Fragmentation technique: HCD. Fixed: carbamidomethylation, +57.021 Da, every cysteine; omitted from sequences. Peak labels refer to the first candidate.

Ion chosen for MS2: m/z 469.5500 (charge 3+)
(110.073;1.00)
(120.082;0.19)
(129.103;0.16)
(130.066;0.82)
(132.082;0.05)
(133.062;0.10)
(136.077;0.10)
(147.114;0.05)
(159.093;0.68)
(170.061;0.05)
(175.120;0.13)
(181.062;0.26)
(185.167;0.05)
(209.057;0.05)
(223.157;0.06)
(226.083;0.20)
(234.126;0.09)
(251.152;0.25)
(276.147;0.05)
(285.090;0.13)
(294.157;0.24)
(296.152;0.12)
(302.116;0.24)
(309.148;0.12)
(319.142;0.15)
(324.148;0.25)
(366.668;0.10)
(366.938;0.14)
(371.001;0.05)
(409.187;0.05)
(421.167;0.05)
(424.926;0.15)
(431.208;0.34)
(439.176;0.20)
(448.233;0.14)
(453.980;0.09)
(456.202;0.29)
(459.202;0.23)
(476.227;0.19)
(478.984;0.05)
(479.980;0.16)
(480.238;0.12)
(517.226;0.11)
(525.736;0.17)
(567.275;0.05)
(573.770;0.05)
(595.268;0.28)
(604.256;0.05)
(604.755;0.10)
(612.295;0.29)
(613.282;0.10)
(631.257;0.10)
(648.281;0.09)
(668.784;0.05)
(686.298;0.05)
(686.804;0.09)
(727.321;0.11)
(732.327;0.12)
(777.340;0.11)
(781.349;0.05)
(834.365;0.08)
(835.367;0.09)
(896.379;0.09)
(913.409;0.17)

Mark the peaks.
110.073 = imm. H; 133.062 = y1; 159.093 = imm. W; 223.157 = int(LH-CO); 226.083 = b2-H2O; 251.152 = int(LH); 294.157 = int(GVH); 296.152 = int(HW-CO); 302.116 = y2-NH3; 319.142 = y2; 324.148 = int(HW); 409.187 = int(DGVH); 439.176 = y3-NH3; 456.202 = y3; 476.227 = b8 2+; 480.238 = int(GVHW); 517.226 = y8-NH3 2+; 525.736 = y8 2+; 573.770 = y9-NH3 2+; 595.268 = y5-NH3; 612.295 = y5; 727.321 = y6; 777.340 = b6-H2O; 834.365 = b7-H2O; 896.379 = y7-NH3; 913.409 = y7

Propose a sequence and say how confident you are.
ENLHWDGVHWN
P(correct): 0.99

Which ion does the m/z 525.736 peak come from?
The peak at m/z 525.736 comes from y8 2+, that is, the last 8 residues (HWDGVHWN), charge 2+.

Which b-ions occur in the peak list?
b8.